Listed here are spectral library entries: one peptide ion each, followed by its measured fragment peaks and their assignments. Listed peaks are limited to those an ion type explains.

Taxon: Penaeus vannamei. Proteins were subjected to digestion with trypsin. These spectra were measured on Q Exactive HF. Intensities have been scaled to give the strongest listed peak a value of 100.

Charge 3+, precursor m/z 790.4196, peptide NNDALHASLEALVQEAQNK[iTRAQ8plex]
• 451.315, 100% "y1"
• 565.358, 79% "y2"
• 1136.537, 52% "b11"
• 110.071, 49% "immonium H"
• 764.457, 32% "y4"
• 568.769, 31% "b11(2+)"
• 676.398, 25% "y3-NH3"
• 1249.622, 24% "b12"
• 693.422, 19% "y3"
• 101.071, 19% "immonium Q"
• 1065.501, 19% "b10"
• 329.144, 19% "int(QEA)"
• 893.504, 18% "y5"
• 736.333, 17% "b7"
• 533.250, 16% "b10(2+)"
• 102.055, 13% "immonium E"
• 665.294, 13% "b6"
Posterior probability: 99%

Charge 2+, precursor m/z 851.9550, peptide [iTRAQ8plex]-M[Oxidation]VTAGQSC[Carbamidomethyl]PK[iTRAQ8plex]
• 819.954, 100% "prec-CH4SO(2+)"
• 548.366, 91% "y2"
• 452.244, 70% "b1"
• 451.313, 50% "y1"
• 487.311, 29% "b2-CH4SO"
• 551.310, 27% "b2"
• 844.470, 26% "b6-CH4SO"
• 980.515, 26% "y6"
• 1152.592, 25% "y8"
• 1091.535, 22% "b8-CH4SO"
• 723.389, 22% "b4"
• 1051.543, 22% "y7"
• 795.429, 18% "y4"
• 523.320, 15% "a2"
• 659.399, 14% "b4-CH4SO"
• 931.508, 13% "b7-CH4SO"
• 1251.658, 13% "y9"
• 908.471, 13% "b6"
• 716.414, 12% "b5-CH4SO"
• 588.363, 12% "b3-CH4SO"
Posterior probability: 99%

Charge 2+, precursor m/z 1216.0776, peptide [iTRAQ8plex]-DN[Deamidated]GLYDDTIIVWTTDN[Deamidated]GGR
• 289.162, 100% "y3"
• 535.262, 77% "b2"
• 420.235, 49% "b1"
• 404.189, 43% "y4"
• 175.119, 12% "y1"
• 907.391, 10% "y8"
• 386.177, 8% "y4-H2O"
• 1896.917, 8% "y17"
• 983.457, 8% "b6"
• 1098.484, 8% "b7"
• 721.311, 8% "y7"
• 1006.458, 7% "y9"
• 592.284, 7% "b3"
• 158.092, 6% "y1-NH3"
• 387.162, 6% "y4-NH3"
• 705.371, 6% "b4"
• 1333.677, 5% "y12"
• 1425.696, 5% "b10"
• 1119.550, 5% "y10"
• 1312.622, 5% "b9"
• 1448.701, 4% "y13"
• 272.135, 4% "y3-NH3"
• 1199.540, 4% "b8"
• 677.378, 4% "a4"
• 868.434, 4% "b5"
• 1524.764, 4% "b11"
• 620.260, 3% "y6"
• 519.213, 3% "y5"
• 159.091, 2% "immonium W"
• 1207.575, 2% "prec-NH3(2+)"
• 112.087, 2% "immonium R-NH3"
• 136.076, 2% "immonium Y"
• 1181.524, 2% "b8-H2O"
• 232.141, 2% "y2"
• 517.251, 2% "b2-H2O"
Posterior probability: 99%